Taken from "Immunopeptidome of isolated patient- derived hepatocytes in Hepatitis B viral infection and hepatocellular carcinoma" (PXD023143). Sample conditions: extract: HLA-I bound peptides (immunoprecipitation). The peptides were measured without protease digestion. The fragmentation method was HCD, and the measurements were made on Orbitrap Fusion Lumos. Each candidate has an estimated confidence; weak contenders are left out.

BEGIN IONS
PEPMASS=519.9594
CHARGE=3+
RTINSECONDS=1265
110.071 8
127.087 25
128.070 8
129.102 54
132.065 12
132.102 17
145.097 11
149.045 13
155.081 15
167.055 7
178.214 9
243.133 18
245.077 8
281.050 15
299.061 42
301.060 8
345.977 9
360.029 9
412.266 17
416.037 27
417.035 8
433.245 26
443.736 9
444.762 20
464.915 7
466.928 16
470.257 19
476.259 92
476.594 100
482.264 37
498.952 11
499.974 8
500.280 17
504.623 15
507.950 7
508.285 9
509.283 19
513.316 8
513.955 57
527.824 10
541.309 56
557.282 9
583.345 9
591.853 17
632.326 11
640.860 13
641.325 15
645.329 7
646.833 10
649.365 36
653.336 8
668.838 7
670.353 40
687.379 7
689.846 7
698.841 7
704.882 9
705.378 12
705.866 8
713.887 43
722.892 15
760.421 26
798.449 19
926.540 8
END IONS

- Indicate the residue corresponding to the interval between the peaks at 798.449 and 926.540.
  A difference of 128.091 is observed; it matches lysine (K), residue mass 128.095.

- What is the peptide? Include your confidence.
  #1 RIAAEEKKKQDEL, 99%

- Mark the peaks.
    132.10 y1
  632.33 y5
  760.42 y6
  444.76 y7++
  509.28 y8++
  412.27 b4
  541.31 b5
  670.35 b6
  798.45 b7
  926.54 b8
  527.82 b9++
  591.85 b10++
  649.37 b11++
  713.89 b12++
  243.13 y2-H2O
  500.28 y8-H2O++
  127.09 b2-NH3++
  583.35 b10-NH3++
  704.88 b12-H2O++
  705.38 b12-NH3++
  513.32 a5
  513.96 precursor-H2O+++
  245.08 int DE

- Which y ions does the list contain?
  y1, y5, y6, y7 and y8.

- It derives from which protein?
  ATP synthase F(0) complex subunit e, mitochondrial (ATP5ME, P56385), residues 42 to 54.